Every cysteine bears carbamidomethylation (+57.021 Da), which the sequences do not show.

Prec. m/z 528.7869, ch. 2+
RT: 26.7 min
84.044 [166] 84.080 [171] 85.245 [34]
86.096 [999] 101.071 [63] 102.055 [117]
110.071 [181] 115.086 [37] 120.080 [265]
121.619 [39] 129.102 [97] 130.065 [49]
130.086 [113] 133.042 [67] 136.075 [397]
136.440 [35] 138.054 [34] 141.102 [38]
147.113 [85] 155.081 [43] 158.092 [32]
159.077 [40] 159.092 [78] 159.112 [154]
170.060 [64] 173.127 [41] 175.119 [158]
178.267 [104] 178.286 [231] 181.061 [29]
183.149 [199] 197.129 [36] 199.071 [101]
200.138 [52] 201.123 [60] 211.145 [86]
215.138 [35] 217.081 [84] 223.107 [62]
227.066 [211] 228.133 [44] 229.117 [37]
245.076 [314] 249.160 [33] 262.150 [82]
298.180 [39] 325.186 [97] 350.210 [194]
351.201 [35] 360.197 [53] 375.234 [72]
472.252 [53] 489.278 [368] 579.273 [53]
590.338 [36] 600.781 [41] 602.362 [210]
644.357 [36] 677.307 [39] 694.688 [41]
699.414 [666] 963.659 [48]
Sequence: EDLPLNISR [favoured, 80%]; EDIPLNLSR [outside chance, 20%]
These differ only by I and L, which have the same mass.
Measured neutral mass: 1055.559 Da
Annotated peaks under the best match: 84.044 = immonium E-H2O; 86.096 = immonium L/I; 102.055 = a1; 158.092 = y1-NH3; 173.127 = int. IS-CO; 175.119 = y1; 183.149 = int. LP-CO; 200.138 = int. LN-CO; 201.123 = int. IS; 211.145 = int. LP; 217.081 = a2; 227.066 = b2-H2O; 228.133 = int. LN; 229.117 = int. DL; 245.076 = b2; 262.150 = y2; 325.186 = int. PLN; 350.210 = y6++; 375.234 = y3; 472.252 = y4-NH3; 489.278 = y4; 602.362 = y5; 699.414 = y6

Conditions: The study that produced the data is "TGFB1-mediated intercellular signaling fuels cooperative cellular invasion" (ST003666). Sample origin: Homo sapiens. Sample details: material: conditioned medium; strain: follower subpopulation. The sample was digested using trypsin. Measured on Thermo Orbitrap Fusion Lumos Tribrid (HCD).